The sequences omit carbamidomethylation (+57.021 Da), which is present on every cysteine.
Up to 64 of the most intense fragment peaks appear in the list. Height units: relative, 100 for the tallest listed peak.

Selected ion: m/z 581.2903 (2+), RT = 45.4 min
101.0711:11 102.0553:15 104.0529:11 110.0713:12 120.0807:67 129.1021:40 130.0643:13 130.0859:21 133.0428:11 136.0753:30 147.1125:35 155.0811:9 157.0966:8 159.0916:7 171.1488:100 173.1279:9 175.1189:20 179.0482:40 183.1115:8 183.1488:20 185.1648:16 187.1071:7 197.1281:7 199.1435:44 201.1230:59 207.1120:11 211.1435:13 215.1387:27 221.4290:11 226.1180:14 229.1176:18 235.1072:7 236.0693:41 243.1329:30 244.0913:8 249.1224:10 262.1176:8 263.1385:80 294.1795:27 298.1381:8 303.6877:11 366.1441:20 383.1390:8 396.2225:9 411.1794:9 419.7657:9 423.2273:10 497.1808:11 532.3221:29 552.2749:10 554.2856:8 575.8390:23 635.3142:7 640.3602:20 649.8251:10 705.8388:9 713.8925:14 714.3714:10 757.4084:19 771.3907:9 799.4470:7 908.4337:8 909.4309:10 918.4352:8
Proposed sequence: VGLPIGQGGFGC (confidence 75%)
Observed mass: 1160.566 Da
Fragment assignments:
101.0711 11 imm Q
102.0553 15 unassigned
104.0529 11 unassigned
110.0713 12 unassigned
120.0807 67 imm F
129.1021 40 a2
130.0643 13 unassigned
130.0859 21 unassigned
133.0428 11 imm C(cam)
136.0753 30 unassigned
147.1125 35 unassigned
155.0811 9 unassigned
157.0966 8 b2
159.0916 7 unassigned
171.1488 100 unassigned
173.1279 9 unassigned
175.1189 20 unassigned
179.0482 40 y1
183.1115 8 unassigned
183.1488 20 unassigned
185.1648 16 unassigned
187.1071 7 unassigned
197.1281 7 unassigned
199.1435 44 unassigned
201.1230 59 unassigned
207.1120 11 unassigned
211.1435 13 unassigned
215.1387 27 unassigned
221.4290 11 unassigned
226.1180 14 unassigned
229.1176 18 unassigned
235.1072 7 unassigned
236.0693 41 y2
243.1329 30 unassigned
244.0913 8 unassigned
249.1224 10 unassigned
262.1176 8 unassigned
263.1385 80 unassigned
294.1795 27 unassigned
298.1381 8 unassigned
303.6877 11 unassigned
366.1441 20 unassigned
383.1390 8 y3
396.2225 9 unassigned
411.1794 9 unassigned
419.7657 9 unassigned
423.2273 10 unassigned
497.1808 11 y5
532.3221 29 unassigned
552.2749 10 unassigned
554.2856 8 unassigned
575.8390 23 unassigned
635.3142 7 unassigned
640.3602 20 unassigned
649.8251 10 unassigned
705.8388 9 unassigned
713.8925 14 unassigned
714.3714 10 unassigned
757.4084 19 unassigned
771.3907 9 unassigned
799.4470 7 unassigned
908.4337 8 unassigned
909.4309 10 unassigned
918.4352 8 unassigned

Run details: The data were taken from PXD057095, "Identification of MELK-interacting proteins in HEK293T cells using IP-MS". Material from Homo sapiens was analysed. The proteins were cleaved with trypsin. The mass spectrometer used was Q Exactive HF, with HCD as the fragmentation method.